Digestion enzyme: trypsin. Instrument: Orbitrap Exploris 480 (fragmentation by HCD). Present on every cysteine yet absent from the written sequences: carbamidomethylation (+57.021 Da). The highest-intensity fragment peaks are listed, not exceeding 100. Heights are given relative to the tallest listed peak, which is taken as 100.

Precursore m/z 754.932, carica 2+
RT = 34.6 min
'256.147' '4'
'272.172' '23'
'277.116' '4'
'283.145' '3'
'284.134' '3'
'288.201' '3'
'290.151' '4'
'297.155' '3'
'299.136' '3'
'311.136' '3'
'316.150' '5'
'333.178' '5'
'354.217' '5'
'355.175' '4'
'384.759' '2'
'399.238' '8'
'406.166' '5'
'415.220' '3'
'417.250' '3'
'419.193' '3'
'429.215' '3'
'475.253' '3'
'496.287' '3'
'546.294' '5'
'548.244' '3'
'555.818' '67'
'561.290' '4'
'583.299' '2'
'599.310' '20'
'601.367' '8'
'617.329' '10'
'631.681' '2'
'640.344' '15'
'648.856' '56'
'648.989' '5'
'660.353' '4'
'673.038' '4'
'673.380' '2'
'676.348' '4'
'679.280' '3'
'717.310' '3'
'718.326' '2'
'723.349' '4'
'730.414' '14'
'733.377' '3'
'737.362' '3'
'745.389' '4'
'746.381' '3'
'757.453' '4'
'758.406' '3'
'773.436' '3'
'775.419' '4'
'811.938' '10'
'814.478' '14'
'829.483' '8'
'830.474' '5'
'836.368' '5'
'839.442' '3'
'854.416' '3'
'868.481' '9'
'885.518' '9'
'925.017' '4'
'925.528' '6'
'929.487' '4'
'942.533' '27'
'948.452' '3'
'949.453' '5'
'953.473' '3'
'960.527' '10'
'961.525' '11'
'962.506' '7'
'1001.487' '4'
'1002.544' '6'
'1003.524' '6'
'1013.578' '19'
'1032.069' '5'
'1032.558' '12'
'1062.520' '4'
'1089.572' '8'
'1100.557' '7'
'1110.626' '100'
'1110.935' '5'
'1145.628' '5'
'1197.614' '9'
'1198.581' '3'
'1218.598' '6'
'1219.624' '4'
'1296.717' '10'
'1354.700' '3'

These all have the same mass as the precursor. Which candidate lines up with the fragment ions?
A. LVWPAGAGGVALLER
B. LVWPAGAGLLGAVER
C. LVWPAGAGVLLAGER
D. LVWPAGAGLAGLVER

LVWPAGAGGVALLER, choice A. A count of matched b and y ions gives 13 for A, 11 for B, 11 for C and 11 for D.

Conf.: near certain, 99%
Matched peaks: 297.155 (int PAGA) | 355.175 (int WPA) | 399.238 (b3) | 417.250 (y3) | 496.287 (b4) | 555.818 (y12²⁺) | 601.367 (y5) | 640.344 (y13-NH3²⁺) | 648.856 (y13²⁺) | 757.453 (y7) | 814.478 (y8) | 868.481 (y9-NH3) | 885.518 (y9) | 925.528 (y10-NH3) | 942.533 (y10) | 961.525 (b11-H2O) | 1013.578 (y11) | 1110.626 (y12) | 1296.717 (y13)
Likely interfering peptide: AGDMMTQIVGDLEK (2+), giving 561.290 (y5) | 660.353 (y6) | 773.436 (y7) | 1002.544 (y9)